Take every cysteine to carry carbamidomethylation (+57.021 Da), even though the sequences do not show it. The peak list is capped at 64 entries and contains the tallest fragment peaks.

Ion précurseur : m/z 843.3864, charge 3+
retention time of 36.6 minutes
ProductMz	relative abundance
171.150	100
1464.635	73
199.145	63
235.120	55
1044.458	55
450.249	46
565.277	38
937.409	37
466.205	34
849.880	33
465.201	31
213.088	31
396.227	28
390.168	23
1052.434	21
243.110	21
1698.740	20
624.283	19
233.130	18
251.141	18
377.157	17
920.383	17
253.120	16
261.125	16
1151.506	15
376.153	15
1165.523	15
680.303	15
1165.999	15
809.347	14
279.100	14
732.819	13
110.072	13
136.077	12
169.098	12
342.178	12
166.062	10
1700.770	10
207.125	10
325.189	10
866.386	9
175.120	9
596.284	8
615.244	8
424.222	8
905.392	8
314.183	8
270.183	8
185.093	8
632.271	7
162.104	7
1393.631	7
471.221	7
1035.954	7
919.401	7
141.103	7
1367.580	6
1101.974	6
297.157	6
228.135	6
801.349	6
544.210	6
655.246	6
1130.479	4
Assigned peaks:
y1 +R: 175.120
y3 +QF: 450.249
y4 +D: 565.277
y5 +D: 680.303
y6 +E: 809.347
y7 +Q: 937.409
y8 +D: 1052.434
y9 +V: 1151.506
y11 +SE: 1367.580
y12 +P: 1464.635
y12++: 732.819
y13++ +H: 801.349
y14 +P: 1698.740
y14++: 849.880
y17++ +PYE: 1044.458
b2 +VV: 199.145
b3 +A: 270.183
y7-H2O: 919.401
y7-NH3: 920.383
y15-H2O++: 905.392
y17-NH3++: 1035.954
b5-NH3: 424.222
a2: 171.150
internal PS: 185.093
internal PH-CO: 207.125
internal VAG: 228.135
internal PY-CO: 233.130
internal PH: 235.120
internal AGN: 243.110
internal PY: 261.125
internal VAGN: 342.178
internal PYE: 390.168
internal PYEPH: 624.283
imm(H): 110.072
imm(Y): 136.077
Peptide candidates:
1. VVAGNPYEPHPSEVDQEDDQFR: 99%
Chemical formula: C109H158N30O40
Theoretical neutral mass: 2527.1252 Da
Mass error: +4.8 ppm
From protein: Calpain-8 (CAPN8, A6NHC0)
Residues: 517-538
Neutral mass: 2527.137 Da
Order not shown by the fragments: G4-N5, P6-E8, S12-E13, Q20-F21

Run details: Organism: Homo sapiens. Ion dissociation was performed by HCD.